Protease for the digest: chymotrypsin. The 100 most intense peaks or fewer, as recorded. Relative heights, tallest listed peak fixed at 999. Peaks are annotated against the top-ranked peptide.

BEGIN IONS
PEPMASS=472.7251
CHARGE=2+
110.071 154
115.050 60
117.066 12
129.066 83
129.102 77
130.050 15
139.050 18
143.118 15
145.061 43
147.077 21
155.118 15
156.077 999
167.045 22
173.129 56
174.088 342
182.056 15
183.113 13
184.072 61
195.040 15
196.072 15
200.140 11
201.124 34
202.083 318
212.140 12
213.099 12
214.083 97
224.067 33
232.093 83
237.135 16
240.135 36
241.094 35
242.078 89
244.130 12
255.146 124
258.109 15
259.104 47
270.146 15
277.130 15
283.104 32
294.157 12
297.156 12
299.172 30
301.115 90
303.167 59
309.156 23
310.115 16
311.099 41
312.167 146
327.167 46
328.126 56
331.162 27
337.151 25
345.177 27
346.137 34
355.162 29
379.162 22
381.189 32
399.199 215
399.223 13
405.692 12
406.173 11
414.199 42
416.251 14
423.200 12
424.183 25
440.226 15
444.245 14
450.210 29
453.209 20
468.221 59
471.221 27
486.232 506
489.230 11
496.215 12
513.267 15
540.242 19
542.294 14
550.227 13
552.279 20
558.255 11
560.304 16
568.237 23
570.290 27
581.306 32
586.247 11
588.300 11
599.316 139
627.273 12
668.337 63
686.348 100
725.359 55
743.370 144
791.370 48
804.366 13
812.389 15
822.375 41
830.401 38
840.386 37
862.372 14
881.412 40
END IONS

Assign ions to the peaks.
110.071  imm(H)
117.066  internal SG-CO
145.061  internal SG
156.077  y1+
173.129  internal SL-CO
174.088  a2+
183.113  internal SL-H2O
184.072  b2-H2O+
201.124  internal SL
202.083  b2+
214.083  internal SGS-H2O
232.093  internal SGS
237.135  y2-H2O+
241.094  b3-H2O+
242.078  b3-NH3+
244.130  internal SGV
255.146  y2+
259.104  b3+
294.157  y3-H2O+
312.167  y3+
328.126  b4-H2O+
331.162  internal SSGV
345.177  internal SGSL
346.137  b4+
381.189  y4-H2O+
399.199  y4+
468.221  y5-H2O+
486.232  y5+
581.306  y6-H2O+
599.316  y6+
668.337  y7-H2O+
686.348  y7+
725.359  y8-H2O+
743.370  y8+
812.389  y9-H2O+
830.401  y9+

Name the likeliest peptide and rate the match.
#1 NSGSLSSGVH (99%)

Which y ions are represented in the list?
y1, y2, y3, y4, y5, y6, y7, y8 and y9.

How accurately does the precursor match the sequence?
Since the calculated m/z is 472.7252, the error works out to -0.3 ppm.

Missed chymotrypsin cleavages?
1 missed, following L5.